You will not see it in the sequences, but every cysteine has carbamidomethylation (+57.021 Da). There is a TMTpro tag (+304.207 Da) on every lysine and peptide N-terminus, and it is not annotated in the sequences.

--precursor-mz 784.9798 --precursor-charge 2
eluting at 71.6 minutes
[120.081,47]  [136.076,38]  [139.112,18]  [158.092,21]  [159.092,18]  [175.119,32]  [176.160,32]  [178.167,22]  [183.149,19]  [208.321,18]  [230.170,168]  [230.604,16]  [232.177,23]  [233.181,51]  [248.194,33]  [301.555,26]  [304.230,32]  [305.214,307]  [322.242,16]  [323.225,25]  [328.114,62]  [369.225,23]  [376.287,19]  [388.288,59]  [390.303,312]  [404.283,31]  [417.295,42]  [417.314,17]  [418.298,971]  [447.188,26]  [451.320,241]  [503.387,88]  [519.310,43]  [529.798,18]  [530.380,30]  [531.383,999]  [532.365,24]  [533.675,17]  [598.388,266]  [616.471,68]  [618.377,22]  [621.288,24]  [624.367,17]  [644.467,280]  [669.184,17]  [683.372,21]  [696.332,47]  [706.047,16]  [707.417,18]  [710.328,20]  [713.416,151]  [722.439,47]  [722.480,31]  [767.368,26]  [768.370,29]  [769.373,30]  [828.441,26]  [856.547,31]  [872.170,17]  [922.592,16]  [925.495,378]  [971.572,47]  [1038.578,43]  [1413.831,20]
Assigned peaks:
451.320: y1
598.388: y2
713.416: y3
828.441: y4
925.495: y5
1038.578: y6
418.298: b1
531.383: b2
644.467: b3
856.547: b5
971.572: b6
390.303: a1
503.387: a2
616.471: a3
328.114: int. PDD
120.081: Imm-F
305.214: cleaved tag
Plausible peptides: {"LLIPDDFK": "tentative", "LLLPDDFK": "tentative"}
The I/L forms fit the peaks equally well.
Observed mass: 1567.945 Da

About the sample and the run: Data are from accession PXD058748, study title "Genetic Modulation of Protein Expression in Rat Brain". Taxonomy: Rattus norvegicus. Experimental condition: material: whole brain. Proteins were subjected to digestion with trypsin. The peptide ions were fragmented by HCD; the mass spectrometer was Orbitrap Fusion.